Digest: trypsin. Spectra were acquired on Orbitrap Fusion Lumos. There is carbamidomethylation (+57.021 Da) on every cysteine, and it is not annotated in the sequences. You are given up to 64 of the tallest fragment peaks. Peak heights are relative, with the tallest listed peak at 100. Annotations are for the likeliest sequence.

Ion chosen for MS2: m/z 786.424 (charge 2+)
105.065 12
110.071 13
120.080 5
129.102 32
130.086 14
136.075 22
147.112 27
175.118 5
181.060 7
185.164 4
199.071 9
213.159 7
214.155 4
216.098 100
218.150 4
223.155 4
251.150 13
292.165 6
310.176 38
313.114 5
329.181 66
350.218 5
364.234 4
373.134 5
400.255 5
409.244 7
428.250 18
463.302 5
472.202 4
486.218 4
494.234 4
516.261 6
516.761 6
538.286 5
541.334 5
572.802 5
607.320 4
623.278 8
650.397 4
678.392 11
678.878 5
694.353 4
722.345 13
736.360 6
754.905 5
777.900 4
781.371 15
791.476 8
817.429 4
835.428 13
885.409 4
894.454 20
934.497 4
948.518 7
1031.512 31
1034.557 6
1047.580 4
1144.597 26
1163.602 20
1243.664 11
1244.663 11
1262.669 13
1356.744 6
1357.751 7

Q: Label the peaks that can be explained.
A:
147.112 → y(1) +K
310.176 → y(2) +Y
409.244 → y(3) +V
538.286 → y(4) +E
781.371 → y(6) +NE
894.454 → y(7) +L
1031.512 → y(8) +H
516.261 → y(8)(2+)
1144.597 → y(9) +L
572.802 → y(9)(2+)
1243.664 → y(10) +V
1356.744 → y(11) +L
678.878 → y(11)(2+)
216.098 → b(2) +SQ
329.181 → b(3) +L
428.250 → b(4) +V
541.334 → b(5) +L
678.392 → b(6) +H
791.476 → b(7) +L
1034.557 → b(9) +NE
1163.602 → b(10) +E
1262.669 → b(11) +V
129.102 → y(1)-H2O
130.086 → y(1)-NH3
292.165 → y(2)-H2O
199.071 → b(2)-NH3
1244.663 → b(11)-H2O
400.255 → a(4)
650.397 → a(6)
185.164 → int. LV-CO
213.159 → int. LV
223.155 → int. LH-CO
251.150 → int. LH
350.218 → int. VLH
364.234 → int. LHL
373.134 → int. NEE
463.302 → int. LVLH
472.202 → int. NEEV
486.218 → int. LNEE
494.234 → int. HLNE
110.071 → Imm-H
136.075 → Imm-Y
516.761 → y(8)(2+) iso1
1357.751 → y(11) iso1

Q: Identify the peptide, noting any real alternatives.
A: SQLVLHLNEEVYK - secure, 99%

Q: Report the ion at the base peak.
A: Peak m/z 216.098 -> b(2): the first 2 residues (SQ), charge 1+.

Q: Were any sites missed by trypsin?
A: No site was missed.

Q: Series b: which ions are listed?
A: b2, b3, b4, b5, b6, b7, b9, b10 and b11.

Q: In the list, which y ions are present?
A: y1, y2, y3, y4, y6, y7, y8, y9, y10 and y11.